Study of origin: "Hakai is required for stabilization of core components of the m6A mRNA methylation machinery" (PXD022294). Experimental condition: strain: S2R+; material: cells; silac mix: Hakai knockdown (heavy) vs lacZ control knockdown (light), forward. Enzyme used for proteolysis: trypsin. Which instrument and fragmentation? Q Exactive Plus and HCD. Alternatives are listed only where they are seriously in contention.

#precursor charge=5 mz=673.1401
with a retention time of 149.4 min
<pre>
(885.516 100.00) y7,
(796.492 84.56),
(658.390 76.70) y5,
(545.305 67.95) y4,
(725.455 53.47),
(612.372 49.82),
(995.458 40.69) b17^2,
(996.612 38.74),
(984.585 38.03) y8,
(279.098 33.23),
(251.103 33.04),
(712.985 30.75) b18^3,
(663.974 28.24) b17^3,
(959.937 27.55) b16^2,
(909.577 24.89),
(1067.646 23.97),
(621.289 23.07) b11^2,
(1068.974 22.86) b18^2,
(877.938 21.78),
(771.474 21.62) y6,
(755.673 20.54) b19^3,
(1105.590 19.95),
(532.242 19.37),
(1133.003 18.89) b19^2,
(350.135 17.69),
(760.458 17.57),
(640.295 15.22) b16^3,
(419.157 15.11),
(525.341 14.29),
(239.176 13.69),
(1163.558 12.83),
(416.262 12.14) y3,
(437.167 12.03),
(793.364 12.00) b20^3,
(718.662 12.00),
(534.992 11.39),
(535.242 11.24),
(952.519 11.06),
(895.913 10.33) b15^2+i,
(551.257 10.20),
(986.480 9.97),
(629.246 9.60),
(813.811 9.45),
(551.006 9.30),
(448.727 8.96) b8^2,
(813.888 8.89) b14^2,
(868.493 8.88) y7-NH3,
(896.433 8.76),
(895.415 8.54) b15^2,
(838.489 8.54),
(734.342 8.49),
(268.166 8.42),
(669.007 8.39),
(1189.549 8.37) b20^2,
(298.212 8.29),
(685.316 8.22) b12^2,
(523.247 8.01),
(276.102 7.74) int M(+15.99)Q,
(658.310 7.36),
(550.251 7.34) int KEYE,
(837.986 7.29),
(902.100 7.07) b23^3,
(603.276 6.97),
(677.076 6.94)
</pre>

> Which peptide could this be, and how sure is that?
{"SKSHLDDISEEQKEYEAM(+15.99)QLVNLIEQLR": 0.99}

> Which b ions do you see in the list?
b8, b11, b12, b14, b15, b16, b17, b18, b19, b20 and b23.